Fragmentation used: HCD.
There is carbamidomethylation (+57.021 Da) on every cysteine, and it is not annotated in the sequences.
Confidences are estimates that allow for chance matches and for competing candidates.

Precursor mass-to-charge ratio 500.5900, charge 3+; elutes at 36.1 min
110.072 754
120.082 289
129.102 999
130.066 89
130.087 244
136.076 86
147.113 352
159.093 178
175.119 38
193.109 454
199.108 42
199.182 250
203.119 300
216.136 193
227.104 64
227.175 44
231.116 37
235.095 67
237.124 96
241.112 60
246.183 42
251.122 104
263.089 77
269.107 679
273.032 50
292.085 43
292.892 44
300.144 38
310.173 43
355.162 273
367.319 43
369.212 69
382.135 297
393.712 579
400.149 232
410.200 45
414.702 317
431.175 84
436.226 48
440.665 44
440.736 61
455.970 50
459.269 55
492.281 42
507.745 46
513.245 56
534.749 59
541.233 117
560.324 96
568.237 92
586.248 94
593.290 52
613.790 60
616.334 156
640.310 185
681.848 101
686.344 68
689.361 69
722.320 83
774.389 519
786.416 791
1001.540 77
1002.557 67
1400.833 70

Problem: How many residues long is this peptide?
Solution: The peptide is 12 residues long.

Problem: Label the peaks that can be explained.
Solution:
110.072 imm(H)
129.102 y1-H2O
130.087 y1-NH3
147.113 y1
159.093 imm(W)
199.108 PE-CO internal
216.136 SK internal
227.104 PE internal
231.116 MV internal
235.095 MM-CO internal
241.112 a2
246.183 y2
263.089 MM internal
269.107 b2
355.162 PEQ internal
382.135 b3-H2O
393.712 y6++
400.149 b3
534.749 b9++
560.324 y4
568.237 b5-H2O
586.248 b5
616.334 y10++
640.310 PEQWV internal
681.848 y11++
689.361 y5
786.416 y6
1001.540 y8

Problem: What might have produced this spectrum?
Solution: HMMVSKPEQWVK [almost certain]

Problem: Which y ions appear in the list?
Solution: y1, y2, y4, y5, y6, y8, y10 and y11.

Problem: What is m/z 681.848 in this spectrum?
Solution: m/z: 681.848 | Ion: y11++ | Description: the last 11 residues (MMVSKPEQWVK), charge 2+